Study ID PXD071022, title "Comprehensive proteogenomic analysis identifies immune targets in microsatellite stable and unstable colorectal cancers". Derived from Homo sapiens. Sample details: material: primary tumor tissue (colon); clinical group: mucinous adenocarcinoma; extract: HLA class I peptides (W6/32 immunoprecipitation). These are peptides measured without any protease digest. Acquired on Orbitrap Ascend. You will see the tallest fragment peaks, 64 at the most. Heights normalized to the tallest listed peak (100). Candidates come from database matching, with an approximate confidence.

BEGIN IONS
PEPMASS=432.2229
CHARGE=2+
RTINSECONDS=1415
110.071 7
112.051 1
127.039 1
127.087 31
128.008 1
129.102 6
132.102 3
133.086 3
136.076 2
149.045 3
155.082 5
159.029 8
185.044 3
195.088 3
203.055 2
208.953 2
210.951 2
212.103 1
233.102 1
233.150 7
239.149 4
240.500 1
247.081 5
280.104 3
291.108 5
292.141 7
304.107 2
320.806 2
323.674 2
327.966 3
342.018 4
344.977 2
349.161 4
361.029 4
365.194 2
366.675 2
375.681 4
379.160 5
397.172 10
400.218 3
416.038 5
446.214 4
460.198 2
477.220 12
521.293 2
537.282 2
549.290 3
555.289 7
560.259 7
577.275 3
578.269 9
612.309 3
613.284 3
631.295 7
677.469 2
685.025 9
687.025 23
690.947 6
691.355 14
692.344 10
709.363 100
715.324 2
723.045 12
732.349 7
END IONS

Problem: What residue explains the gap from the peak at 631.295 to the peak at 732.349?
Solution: Subtraction gives 101.054, which matches the residue mass of threonine (T) (101.048).

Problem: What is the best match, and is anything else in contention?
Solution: GPPGHGQTL (confidence 99%)

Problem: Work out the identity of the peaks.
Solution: 110.071: immonium H, 127.087: a2, 132.102: y1, 155.082: b2, 195.088: int GH, 233.150: y2, 292.141: int PGH, 349.161: int PGHG, 366.675: b8++, 400.218: y4-H2O, 446.214: b5, 477.220: int PGHGQ, 537.282: y5-H2O, 555.289: y5, 578.269: int PGHGQT, 612.309: y6, 613.284: b7-H2O, 631.295: b7, 691.355: y7-H2O, 709.363: y7, 732.349: b8

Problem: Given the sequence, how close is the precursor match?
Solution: From the calculated m/z, 432.2221, an error of +1.8 ppm follows.

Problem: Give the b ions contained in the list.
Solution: b2, b5, b7 and b8.

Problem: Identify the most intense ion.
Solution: The peak at m/z 709.363 is assigned to y7, which represents the last 7 residues (PGHGQTL), charge 1+.

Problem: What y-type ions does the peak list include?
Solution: y1, y2, y5, y6 and y7.